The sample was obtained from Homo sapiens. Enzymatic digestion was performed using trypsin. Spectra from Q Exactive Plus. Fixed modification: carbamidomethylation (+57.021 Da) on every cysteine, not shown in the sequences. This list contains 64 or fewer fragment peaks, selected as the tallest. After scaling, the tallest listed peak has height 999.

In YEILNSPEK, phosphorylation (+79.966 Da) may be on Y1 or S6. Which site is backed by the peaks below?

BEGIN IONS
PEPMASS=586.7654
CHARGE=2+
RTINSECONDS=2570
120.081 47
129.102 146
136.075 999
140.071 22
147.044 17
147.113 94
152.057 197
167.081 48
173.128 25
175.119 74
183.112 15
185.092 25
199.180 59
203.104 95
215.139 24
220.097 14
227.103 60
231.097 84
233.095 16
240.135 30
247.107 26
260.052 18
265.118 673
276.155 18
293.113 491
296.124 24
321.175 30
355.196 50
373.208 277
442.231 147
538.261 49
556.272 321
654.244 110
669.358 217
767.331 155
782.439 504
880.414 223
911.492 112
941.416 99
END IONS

Modification at S6 explains b2 at 293.113, y6 at 767.331 and y7 at 880.414; modification at Y1 does not. Answer: S6 (YEILNS(+79.97)PEK).

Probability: 99%
Fragment matches: y1-H2O 129.10 | immonium Y 136.08 | y1 147.11 | internal PE 227.10 | a2 265.12 | y2 276.16 | b2 293.11 | y3-H2O 355.20 | y3 373.21 | y4-H3PO4 442.23 | y5-H3PO4 556.27 | y5 654.24 | y6-H3PO4 669.36 | y6 767.33 | y7-H3PO4 782.44 | y7 880.41